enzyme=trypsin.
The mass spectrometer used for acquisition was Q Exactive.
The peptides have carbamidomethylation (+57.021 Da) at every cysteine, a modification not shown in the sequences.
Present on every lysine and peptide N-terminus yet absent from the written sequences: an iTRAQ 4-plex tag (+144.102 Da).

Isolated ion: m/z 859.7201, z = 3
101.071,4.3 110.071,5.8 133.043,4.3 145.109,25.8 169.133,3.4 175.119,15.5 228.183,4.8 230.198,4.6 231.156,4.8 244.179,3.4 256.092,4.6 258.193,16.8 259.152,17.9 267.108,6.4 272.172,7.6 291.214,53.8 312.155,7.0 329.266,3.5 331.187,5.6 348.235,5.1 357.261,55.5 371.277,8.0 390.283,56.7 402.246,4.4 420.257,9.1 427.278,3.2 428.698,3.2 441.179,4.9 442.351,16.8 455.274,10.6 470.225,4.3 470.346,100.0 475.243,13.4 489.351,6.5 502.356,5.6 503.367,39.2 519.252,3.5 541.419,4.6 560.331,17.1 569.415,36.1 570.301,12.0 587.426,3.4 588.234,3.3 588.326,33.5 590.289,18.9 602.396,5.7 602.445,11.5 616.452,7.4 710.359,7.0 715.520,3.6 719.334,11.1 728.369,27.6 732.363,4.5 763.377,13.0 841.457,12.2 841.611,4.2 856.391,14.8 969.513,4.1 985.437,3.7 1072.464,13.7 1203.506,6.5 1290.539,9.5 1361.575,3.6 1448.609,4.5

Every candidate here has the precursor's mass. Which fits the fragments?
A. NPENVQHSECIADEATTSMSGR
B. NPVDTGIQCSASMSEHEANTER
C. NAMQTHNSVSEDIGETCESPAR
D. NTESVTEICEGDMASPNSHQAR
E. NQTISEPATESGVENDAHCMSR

B - NPVDTGIQCSASMSEHEANTER.

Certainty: confident, 99%
Assignments: 101.071: imm. Q | 110.071: imm. H | 133.043: imm. C(cam) | 145.109: cleaved tag | 175.119: y1 | 231.156: a1 | 259.152: b1 | 312.155: internal-PVD | 427.278: a3 | 428.698: y7²⁺ | 455.274: b3 | 470.225: internal-PVDTG | 519.252: y4 | 570.301: b4 | 590.289: y5 | 710.359: b6-H2O | 719.334: y6 | 728.369: b6 | 841.457: b7 | 856.391: y7 | 969.513: b8 | 985.437: y8 | 1072.464: y9 | 1203.506: y10 | 1290.539: y11 | 1361.575: y12 | 1448.609: y13